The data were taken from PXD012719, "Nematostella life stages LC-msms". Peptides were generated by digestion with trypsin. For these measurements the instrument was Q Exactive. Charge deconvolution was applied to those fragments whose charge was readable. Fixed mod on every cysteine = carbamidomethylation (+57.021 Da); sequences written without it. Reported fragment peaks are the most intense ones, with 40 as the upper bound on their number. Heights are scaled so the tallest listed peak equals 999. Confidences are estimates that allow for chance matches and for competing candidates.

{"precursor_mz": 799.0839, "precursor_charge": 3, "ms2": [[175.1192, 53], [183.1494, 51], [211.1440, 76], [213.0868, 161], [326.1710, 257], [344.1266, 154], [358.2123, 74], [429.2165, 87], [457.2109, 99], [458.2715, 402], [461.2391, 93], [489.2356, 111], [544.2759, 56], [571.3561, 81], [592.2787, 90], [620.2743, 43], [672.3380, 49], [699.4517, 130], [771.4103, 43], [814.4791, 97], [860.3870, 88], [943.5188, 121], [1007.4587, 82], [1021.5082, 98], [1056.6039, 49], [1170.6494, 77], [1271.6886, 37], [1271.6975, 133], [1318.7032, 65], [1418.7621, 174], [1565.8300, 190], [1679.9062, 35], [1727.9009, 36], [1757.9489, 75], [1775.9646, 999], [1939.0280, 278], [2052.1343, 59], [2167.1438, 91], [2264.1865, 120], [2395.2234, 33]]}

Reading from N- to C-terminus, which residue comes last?
It is arginine (R).

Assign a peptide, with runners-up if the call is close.
MPDLYPLFFTNLEDKIPSVR [firm]

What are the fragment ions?
y1 175.1192, y4 458.2715, y5 571.3561, y6 699.4517, y7 814.4791, y8 943.5188, y9 1056.6039, y10 1170.6494, y11 1271.6975, y12 1418.7621, y13 1565.8300, y15 1775.9646, y16 1939.0280, y18 2167.1438, y19 2264.1865, b3 344.1266, b4 457.2109, b5 620.2743, y15-H2O 1757.9489, a4 429.2165, a5 592.2787, parent 2395.2234, internal PL-CO 183.1494, internal PL 211.1440, internal PD 213.0868, internal PDL 326.1710, internal PLF 358.2123, internal PDLY 489.2356

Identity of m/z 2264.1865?
The m/z 2264.1865 peak is y19, meaning the last 19 residues (PDLYPLFFTNLEDKIPSVR), charge 1+.

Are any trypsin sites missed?
1; cleavage was missed after K15.

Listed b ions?
b3, b4 and b5.